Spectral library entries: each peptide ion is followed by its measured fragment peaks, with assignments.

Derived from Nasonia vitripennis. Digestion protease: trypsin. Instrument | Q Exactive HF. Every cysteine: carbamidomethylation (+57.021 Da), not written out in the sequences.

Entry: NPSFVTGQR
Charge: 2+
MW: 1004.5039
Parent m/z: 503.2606
Product m/z    Relative       label
70.066         100            Imm-P
72.081         40             Imm-V
84.081         31
86.097         53
89.071         29
110.071        12
115.087        16
120.081        19             Imm-F
129.102        45
147.113        22
175.118        25             y1
184.108        24             a2
185.092        19             int(PS)
195.076        21             b2-NH3
199.180        17
212.102        47             b2
215.047        14
232.074        33
244.164        45
262.138        12
264.096        16
265.079        15
281.123        14             b3-H2O
282.107        14             b3-NH3
354.179        19
360.198        39             y3
373.679        14
431.216        22
446.239        23             y8++
460.255        12
461.245        88             y4
486.229        22
560.313        67             y5
561.309        14
649.294        12
660.356        23
707.380        76             y6
764.371        13
773.433        23
794.416        39             y7
Conf.: 0.99

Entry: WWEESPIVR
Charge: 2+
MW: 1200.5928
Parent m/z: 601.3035
Product m/z    Relative       label
84.045         11             Imm-E-H2O
84.081         24
86.097         100            Imm-L/I
101.071        10
102.055        13             Imm-E
110.071        19
120.081        49
129.102        58
130.065        37
130.086        13
132.078        12
136.075        31
147.112        22
159.091        50             Imm-W
169.133        20
170.060        11
175.118        25             y1
183.149        15
197.128        11
201.123        11
211.143        10
214.097        35
235.107        13
242.150        10
258.143        10
345.170        15             a2
373.165        11             b2
390.198        11
484.324        17             y4
521.797        11
551.329        12
552.331        14
571.356        19             y5
700.400        19             y6
780.425        9
829.440        62             y7
927.495        11
1015.521       16             y8
1042.587       12
1055.509       10
Conf.: 0.99

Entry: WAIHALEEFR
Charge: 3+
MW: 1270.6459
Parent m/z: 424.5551
Product m/z    Relative       label
102.055        7              Imm-E
110.071        49             Imm-H
120.080        7              Imm-F
130.065        10
132.080        36
144.081        4
157.133        19             int(AI-CO)
158.094        5              y1-NH3
159.091        58             Imm-W
166.061        6
170.060        100
175.118        10             y1
181.108        4              int(HA-CO)
185.128        4              int(AI)
209.103        12             int(HA)
230.128        5              a2
232.126        13
235.107        5
246.123        22
251.150        6              int(IH)
281.642        8
288.201        4
304.176        10             y2-H2O
305.161        4              y2-NH3
322.186        53             y2
324.186        3
393.222        6              int(AIHA)
419.208        6
435.250        4
451.228        71             y3
463.244        11
491.240        13
507.770        3              y8++
534.277        4
543.291        7              y9++
562.270        16
580.270        41             y4
693.354        40             y5
764.391        52             y6
901.450        15             y7
Conf.: 0.99

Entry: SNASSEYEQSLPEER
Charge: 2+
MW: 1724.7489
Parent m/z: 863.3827
Product m/z    Relative       label
129.101        4
138.055        3
175.119        10             y1
202.082        31             b2
255.107        3              b3-H2O
273.119        20             b3
304.160        12             y2
315.128        5
342.136        4              b4-H2O
471.181        3
530.256        100            y4
643.345        17             y5
722.256        4              b7-NH3
730.368        24             y6
799.457        12
858.428        26             y7
987.471        38             y8
1150.533       43             y9
1214.618       4
1279.574       17             y10
1366.607       26             y11
1453.632       15             y12
1524.649       3
Conf.: 0.99